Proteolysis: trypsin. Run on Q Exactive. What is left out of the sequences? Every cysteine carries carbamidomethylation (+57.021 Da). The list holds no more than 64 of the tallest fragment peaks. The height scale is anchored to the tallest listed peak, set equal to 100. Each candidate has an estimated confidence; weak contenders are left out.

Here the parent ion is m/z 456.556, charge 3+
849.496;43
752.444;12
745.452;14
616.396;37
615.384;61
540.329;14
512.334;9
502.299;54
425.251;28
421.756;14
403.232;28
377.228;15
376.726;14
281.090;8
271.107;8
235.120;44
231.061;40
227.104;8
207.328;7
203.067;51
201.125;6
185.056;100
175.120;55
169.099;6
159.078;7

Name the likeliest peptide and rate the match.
{"DDGGSSPHLVIDR": "99%"}

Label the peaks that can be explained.
175.120 (y1); 203.067 (a2); 231.061 (b2); 235.120 (PH internal); 376.726 (y6++); 403.232 (y3); 425.251 (y7++); 502.299 (y4); 615.384 (y5); 752.444 (y6); 849.496 (y7)

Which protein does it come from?
DUF7495 domain-containing protein (THAPS_23556, B5YNI6, Thalassiosira pseudonana), residues 177 to 189.

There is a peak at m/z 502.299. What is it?
The m/z 502.299 peak is y4, meaning the last 4 residues (VIDR), charge 1+.

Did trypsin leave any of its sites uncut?
No missed cleavages.